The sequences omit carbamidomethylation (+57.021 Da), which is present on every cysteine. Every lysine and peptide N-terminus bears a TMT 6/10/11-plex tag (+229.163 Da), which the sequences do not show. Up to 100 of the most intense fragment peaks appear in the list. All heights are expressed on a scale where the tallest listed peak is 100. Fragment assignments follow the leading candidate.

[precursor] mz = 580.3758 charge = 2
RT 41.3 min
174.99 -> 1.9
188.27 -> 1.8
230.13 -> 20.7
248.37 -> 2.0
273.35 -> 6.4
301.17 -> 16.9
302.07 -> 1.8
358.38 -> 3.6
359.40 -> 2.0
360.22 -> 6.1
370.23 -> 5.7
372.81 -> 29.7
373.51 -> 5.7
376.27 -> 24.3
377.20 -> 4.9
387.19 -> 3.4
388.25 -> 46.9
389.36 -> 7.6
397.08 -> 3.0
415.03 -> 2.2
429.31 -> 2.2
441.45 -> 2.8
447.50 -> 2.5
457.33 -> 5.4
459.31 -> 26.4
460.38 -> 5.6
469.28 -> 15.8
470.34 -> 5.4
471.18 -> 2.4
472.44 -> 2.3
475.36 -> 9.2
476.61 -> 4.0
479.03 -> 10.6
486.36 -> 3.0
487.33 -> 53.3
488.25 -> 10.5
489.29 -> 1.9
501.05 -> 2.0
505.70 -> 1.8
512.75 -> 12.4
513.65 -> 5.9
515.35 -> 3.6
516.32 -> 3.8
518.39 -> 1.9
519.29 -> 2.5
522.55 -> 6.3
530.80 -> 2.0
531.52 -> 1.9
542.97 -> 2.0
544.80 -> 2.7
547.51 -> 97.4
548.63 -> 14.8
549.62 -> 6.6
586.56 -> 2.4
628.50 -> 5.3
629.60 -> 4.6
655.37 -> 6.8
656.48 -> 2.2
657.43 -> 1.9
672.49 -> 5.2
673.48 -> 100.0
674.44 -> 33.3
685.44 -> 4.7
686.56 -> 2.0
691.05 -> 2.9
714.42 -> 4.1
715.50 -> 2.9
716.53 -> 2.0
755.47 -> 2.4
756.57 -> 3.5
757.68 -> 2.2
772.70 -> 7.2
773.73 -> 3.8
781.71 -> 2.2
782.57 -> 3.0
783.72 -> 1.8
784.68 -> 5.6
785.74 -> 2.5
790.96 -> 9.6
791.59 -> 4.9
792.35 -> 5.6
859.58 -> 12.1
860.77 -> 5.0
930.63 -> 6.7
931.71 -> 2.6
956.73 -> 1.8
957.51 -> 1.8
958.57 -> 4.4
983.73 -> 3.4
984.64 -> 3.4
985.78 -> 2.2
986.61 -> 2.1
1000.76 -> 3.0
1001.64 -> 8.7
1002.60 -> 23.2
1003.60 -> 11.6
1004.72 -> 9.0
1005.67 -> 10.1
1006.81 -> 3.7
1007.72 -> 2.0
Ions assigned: y(4) at 673.48; b(3) at 487.33; b(2) at 388.25; y(4) isotope at 674.44; a(3) at 459.31; y(1) at 376.27; b(1) at 301.17; b(3)-18 at 469.28; y(6) at 859.58; b(3) isotope at 488.25; y(2) at 475.36; b(2) isotope at 389.36; a(2) at 360.22; b(2)-18 at 370.23; y(2)-18 at 457.33; y(6) isotope at 860.77; y(1) isotope at 377.20; b(5) at 685.44; y(5)-17 at 755.47; b(5) isotope at 686.56
Peptide candidates:
* ASVPTVK, highly likely, 90%
Mods: only the fixed ones
Molecular formula: C47[13C]8H96N10[15N]2O14
Mass error: -0.7 ppm
Matched intensity: 45%
Cleavages seen: 5 of 6
Protein: Phosphoglycerate kinase (PCAL00307_LOCUS12617, A0A7S4E910)
Species: Pelagomonas calceolata
Neutral mass: 1158.737 Da
Order taken from the database: P4-T5

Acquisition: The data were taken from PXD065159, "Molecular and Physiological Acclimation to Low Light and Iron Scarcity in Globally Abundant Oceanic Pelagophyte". Source organism: Pelagomonas calceolata. The proteins underwent trypsin digestion. Peptides were fragmented with CID and the spectra were recorded on LTQ Orbitrap Velos. The fragment scans are low resolution (about ±0.5 m/z).